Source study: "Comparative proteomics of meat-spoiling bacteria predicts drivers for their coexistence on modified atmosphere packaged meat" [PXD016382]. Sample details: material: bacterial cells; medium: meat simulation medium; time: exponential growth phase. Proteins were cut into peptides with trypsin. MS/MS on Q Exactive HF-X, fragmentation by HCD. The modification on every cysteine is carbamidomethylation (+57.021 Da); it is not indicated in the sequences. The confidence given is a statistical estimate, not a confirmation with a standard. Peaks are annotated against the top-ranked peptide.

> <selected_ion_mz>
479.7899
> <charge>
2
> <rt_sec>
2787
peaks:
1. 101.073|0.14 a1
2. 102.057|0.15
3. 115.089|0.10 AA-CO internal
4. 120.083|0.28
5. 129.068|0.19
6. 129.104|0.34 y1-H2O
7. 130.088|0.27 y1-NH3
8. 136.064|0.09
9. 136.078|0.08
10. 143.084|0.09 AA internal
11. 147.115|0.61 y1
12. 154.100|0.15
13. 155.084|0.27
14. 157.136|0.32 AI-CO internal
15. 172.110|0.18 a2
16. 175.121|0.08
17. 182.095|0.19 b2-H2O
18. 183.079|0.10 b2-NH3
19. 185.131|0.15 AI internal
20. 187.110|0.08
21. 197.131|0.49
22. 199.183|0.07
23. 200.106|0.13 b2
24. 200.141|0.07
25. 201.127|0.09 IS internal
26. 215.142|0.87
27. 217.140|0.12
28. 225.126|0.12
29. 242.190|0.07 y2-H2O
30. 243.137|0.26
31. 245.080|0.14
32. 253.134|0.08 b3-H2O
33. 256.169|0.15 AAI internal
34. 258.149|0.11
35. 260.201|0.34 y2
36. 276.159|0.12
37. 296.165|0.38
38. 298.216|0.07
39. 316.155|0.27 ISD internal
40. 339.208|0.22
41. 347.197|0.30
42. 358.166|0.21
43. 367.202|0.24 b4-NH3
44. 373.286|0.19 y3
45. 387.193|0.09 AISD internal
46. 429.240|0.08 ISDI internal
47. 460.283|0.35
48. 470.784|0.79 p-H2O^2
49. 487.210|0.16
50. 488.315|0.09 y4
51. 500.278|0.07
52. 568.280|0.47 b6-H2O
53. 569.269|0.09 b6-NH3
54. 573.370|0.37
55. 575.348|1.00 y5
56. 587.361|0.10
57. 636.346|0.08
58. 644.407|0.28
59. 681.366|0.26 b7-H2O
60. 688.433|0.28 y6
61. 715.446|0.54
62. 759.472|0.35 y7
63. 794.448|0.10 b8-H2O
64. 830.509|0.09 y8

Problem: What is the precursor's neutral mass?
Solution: Evaluating 2 × (m/z − 1.00728) gives 957.565 Da.

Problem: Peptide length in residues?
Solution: 9 residues long.

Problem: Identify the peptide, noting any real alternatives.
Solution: QAAISDILK 99%
Probable second peptide in the scan: EIAALLAEK, charge 2, m/z 479.29; its peaks: b2 243.14, y2 276.16, y3 347.20, y4 460.28, y5 573.37, y6 644.41, y7 715.45